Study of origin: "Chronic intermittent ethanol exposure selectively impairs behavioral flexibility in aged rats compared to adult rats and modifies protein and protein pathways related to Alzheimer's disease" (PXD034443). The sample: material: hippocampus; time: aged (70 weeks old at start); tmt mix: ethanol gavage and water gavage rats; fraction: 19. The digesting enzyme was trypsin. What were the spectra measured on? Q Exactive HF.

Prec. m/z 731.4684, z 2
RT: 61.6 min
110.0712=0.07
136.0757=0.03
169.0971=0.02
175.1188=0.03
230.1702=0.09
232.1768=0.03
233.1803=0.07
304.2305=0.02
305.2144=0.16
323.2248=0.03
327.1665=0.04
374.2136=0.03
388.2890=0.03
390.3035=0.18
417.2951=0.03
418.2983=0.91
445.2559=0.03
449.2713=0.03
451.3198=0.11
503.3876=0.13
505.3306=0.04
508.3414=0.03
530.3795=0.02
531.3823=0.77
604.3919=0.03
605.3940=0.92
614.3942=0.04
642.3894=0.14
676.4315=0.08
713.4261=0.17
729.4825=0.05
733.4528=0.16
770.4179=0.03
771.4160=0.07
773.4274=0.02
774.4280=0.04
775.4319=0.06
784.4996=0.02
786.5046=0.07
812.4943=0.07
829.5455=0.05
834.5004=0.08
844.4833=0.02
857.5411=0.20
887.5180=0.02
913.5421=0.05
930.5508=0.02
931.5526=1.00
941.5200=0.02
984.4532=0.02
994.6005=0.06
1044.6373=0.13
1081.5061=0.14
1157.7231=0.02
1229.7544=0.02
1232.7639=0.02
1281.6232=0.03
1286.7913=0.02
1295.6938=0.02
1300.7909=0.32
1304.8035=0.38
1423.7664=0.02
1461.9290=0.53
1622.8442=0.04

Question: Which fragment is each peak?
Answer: y1 +K[TMTpro] at 451.3198, y2 +G at 508.3414, y3 +P at 605.3940, y4 +A at 676.4315, y5 +G at 733.4528, y6 +T at 834.5004, y7 +P at 931.5526, y8 +I at 1044.6373, b1 +[TMTpro]-L at 418.2983, b2 +I at 531.3823, b4 +PT at 729.4825, b5 +G at 786.5046, b6 +A at 857.5411, y7-H2O at 913.5421, a1 at 390.3035, a2 at 503.3876, a6 at 829.5455, p at 1461.9290, internal AP at 169.0971, internal PTGA at 327.1665, tag ion at 305.2144

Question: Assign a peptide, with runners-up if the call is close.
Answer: [TMTpro]-LIPTGAPGK[TMTpro] (99%)